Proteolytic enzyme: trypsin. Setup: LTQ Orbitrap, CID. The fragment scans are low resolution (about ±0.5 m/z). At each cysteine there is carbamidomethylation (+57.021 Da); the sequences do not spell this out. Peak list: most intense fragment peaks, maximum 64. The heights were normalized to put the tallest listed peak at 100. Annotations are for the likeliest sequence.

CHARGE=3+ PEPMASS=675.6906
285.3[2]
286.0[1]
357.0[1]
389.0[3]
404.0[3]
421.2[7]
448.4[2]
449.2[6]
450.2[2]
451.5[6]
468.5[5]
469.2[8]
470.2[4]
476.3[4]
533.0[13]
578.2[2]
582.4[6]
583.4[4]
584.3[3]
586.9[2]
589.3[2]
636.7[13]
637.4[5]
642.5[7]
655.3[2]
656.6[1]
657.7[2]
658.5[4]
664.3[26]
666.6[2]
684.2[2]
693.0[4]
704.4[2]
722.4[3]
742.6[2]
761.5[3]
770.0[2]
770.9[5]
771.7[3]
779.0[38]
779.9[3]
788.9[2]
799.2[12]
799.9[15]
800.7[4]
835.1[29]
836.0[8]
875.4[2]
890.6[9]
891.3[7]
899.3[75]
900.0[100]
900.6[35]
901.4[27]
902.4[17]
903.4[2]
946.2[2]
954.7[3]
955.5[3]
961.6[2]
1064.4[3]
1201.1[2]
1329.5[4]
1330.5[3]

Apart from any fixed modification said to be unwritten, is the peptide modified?
No, none.

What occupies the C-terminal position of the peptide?
Residue: lysine (K).

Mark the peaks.
y4+ (469.2); y11++ (586.9); y12++ +V (636.7); y13++ +L (693.0); y14++ +V (742.6); y16++ +GG (799.9); y17++ +A (835.1); y18++ +E (900.0); b16++ (779.0); y18-H2O++ (890.6)

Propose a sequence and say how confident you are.
VQEAGGVLVGGHSIHDPQPK
Posterior probability: 99%

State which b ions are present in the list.
b16.

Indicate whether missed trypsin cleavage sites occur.
None present.

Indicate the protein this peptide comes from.
Selenide, water dikinase (selD, A0A2T5IB92), residues 125 to 144.

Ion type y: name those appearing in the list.
y4, y11, y12, y13, y14, y16, y17 and y18.